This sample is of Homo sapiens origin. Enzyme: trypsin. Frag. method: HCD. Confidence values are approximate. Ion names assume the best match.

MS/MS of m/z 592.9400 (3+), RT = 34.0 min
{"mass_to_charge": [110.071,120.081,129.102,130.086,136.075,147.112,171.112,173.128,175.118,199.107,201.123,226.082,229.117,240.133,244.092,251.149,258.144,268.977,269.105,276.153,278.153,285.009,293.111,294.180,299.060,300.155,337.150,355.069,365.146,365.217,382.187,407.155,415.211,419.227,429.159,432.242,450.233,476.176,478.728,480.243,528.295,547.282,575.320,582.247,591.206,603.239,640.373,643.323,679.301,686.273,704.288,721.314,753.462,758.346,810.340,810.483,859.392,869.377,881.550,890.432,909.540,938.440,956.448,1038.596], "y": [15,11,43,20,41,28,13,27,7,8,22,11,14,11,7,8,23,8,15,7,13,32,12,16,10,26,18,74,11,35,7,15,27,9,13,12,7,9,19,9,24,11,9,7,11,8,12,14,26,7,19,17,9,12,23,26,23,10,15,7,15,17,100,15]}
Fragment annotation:
mz,ion
147.112,y1+
278.153,y2+
415.211,y3+
528.295,y4+
643.323,y5+
758.346,y6+
859.392,y7+
956.448,y8+
478.728,y8++
201.123,b2+
258.144,b3+
129.102,y1-H2O+
130.086,y1-NH3+
938.440,y8-H2O+
240.133,b3-H2O+
704.288,b7-H2O+
173.128,a2+
365.146,internal SGGY
382.187,internal IHM
407.155,internal GGYE
429.159,internal PTDD
679.301,internal PTDDIH
110.071,imm. H
136.075,imm. Y
Rank 1: ISGGYEN(deam)VPTDDIHMK
Probability: 0.85
Alternatives: ISGGYENVPTDDIHMK selected as M+1 (confidence 0.10)
Either deamidation, or the instrument picked a heavier isotope.
Formula: C76H117N19O28S
Matched intensity: 49%
Backbone bonds with an ion: 10 of 15
Protein match: Procollagen-lysine,2-oxoglutarate 5-dioxygenase 2 (PLOD2, O00469)
Taxon: Homo sapiens
Observed mass: 1775.798 Da
Stretches of unproven order: I1-S2, G4-V8